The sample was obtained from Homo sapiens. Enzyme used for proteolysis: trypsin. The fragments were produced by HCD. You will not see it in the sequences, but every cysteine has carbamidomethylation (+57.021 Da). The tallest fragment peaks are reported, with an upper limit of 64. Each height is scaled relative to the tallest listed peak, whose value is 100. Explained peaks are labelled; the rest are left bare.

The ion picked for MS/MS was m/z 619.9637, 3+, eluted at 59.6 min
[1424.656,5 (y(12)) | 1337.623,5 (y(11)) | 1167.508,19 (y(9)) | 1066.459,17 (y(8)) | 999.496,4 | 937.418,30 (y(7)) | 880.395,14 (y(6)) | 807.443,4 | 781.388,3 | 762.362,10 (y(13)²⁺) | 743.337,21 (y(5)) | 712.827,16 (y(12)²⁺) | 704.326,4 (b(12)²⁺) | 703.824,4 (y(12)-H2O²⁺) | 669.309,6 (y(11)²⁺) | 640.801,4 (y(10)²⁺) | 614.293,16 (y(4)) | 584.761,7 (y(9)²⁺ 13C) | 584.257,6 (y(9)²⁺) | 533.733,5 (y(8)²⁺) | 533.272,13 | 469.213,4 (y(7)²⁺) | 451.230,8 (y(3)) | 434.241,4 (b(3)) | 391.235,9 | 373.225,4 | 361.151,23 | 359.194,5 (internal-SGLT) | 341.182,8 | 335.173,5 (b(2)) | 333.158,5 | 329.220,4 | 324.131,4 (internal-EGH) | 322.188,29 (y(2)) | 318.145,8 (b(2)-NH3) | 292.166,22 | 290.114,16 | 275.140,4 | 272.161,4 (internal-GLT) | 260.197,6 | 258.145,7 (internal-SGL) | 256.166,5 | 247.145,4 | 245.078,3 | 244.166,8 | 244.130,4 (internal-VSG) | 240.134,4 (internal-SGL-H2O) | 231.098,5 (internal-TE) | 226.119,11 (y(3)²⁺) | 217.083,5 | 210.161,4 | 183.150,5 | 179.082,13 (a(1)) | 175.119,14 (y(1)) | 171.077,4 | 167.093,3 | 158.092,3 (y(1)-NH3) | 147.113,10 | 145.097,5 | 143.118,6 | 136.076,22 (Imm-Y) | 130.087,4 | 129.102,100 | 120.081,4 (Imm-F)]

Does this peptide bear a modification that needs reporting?
Yes, report carbamylation on the N-terminus.

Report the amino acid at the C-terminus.
Residue: arginine (R).

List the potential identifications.
- [+43.0058]-YKVSGLTEGHEYEFR: 0.98